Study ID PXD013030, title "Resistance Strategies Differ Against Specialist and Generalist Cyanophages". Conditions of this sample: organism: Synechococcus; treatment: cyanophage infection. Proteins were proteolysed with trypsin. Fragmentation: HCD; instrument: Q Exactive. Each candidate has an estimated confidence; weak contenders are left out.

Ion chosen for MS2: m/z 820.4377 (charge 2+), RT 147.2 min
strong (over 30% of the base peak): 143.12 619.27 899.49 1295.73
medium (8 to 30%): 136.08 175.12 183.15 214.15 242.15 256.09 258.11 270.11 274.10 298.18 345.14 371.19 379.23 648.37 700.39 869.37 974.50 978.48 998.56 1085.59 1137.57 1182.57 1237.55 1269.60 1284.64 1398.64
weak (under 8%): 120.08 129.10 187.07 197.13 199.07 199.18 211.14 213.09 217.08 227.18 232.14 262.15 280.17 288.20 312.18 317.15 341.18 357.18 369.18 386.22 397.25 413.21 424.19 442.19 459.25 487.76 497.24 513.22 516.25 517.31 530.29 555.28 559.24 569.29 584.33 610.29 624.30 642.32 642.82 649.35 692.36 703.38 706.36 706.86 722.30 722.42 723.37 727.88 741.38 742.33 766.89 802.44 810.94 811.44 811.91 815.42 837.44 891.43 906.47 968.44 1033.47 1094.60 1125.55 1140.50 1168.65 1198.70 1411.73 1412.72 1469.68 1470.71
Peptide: DTGAPISVPVGEATLGR [99%]
Modified residues: none; Formula: C70H118N20O25; Calculated mass: 1638.8577 Da; Error: +1.9 ppm; Backbone bonds with an ion: 12 of 16; Measured neutral mass: 1638.861 Da
Fragment ions: 175.12 (y1 +R) | 232.14 (y2 +G) | 517.31 (y5 +ATL) | 703.38 (y7 +GE) | 802.44 (y8 +V) | 899.49 (y9 +P) | 998.56 (y10 +V) | 1085.59 (y11 +S) | 1198.70 (y12 +I) | 1295.73 (y13 +P) | 648.37 (y13^2+) | 217.08 (b2 +DT) | 274.10 (b3 +G) | 345.14 (b4 +A) | 442.19 (b5 +P) | 555.28 (b6 +I) | 642.32 (b7 +S) | 741.38 (b8 +V) | 199.07 (b2-H2O) | 256.09 (b3-H2O) | 424.19 (b5-H2O) | 624.30 (b7-H2O) | 723.37 (b8-H2O) | 317.15 (a4) | 811.44 (precursor-H2O^2+) | 811.91 (precursor-NH3^2+) | 258.11 (internal GEA) | 280.17 (internal PIS-H2O) | 298.18 (internal PIS) | 357.18 (internal VGEA) | 397.25 (internal PISV)